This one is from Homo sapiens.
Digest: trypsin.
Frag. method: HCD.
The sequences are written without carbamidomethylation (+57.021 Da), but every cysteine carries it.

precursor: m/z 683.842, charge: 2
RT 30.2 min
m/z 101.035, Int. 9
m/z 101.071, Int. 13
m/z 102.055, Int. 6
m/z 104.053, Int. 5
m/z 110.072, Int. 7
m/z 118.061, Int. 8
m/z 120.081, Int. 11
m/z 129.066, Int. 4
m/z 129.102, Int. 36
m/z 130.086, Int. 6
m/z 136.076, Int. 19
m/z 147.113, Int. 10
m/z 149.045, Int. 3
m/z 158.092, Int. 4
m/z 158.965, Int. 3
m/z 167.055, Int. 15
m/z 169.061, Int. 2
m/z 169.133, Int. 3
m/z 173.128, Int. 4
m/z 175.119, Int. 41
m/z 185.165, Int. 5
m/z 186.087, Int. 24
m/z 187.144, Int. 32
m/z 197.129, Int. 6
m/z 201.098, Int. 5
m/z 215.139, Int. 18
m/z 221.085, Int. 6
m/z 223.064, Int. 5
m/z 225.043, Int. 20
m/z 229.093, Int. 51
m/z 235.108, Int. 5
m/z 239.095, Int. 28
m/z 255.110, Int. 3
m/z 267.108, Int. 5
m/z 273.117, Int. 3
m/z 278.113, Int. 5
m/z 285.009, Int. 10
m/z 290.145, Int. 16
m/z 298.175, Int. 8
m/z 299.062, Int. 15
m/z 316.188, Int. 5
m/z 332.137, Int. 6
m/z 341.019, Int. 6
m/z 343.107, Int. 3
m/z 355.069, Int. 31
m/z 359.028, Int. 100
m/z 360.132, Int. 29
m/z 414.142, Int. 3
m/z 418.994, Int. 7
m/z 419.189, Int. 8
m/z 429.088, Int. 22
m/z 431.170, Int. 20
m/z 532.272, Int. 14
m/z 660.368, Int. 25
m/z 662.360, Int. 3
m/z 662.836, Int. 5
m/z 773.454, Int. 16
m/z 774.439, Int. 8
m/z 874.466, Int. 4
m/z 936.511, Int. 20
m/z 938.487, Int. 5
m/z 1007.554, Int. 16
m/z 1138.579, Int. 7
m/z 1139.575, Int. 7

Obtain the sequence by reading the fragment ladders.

The precursor at m/z 683.842 with charge 2+ has a neutral mass of 1365.669 Da.

The y series goes from the C-terminus, and its starting value is water plus a proton (19.018):
y1 175.119: +156.101 = R
y2 290.145: +115.026 = D
y3 419.189: +129.044 = E
y4 532.272: +113.083 = L/I
y5 660.368: +128.096 = K
y6 773.454: +113.086 = L/I
y7 936.511: +163.057 = Y
y8 1007.554: +71.043 = A
Between the last y ion and the whole peptide (MH+): 359.12 = an open gap

b ladder, starting at 1.007 for a proton, read from the N-terminus:
b1 101.035: +100.028 = G with the terminal +43.01
b2 229.093: +128.058 = Q
b3 360.132: +131.039 = M
b4 431.170: +71.038 = A

The sequence assigned to this spectrum is [Carbamyl]-GQMAYIKLEDR, and its computed mass is 1365.671 Da. The masses do not tell L from I, so that choice is not read from the ladders.

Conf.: 99%
Marked peaks: 101.035 (b1), 101.071 (Q immonium), 102.055 (E immonium), 104.053 (M immonium), 136.076 (Y immonium), 158.092 (y1-NH3), 175.119 (y1), 201.098 (a2), 229.093 (b2), 273.117 (y2-NH3), 290.145 (y2), 332.137 (a3), 343.107 (b3-NH3), 360.132 (b3), 414.142 (b4-NH3), 419.189 (y3), 431.170 (b4), 532.272 (y4), 660.368 (y5), 773.454 (y6), 936.511 (y7), 1007.554 (y8)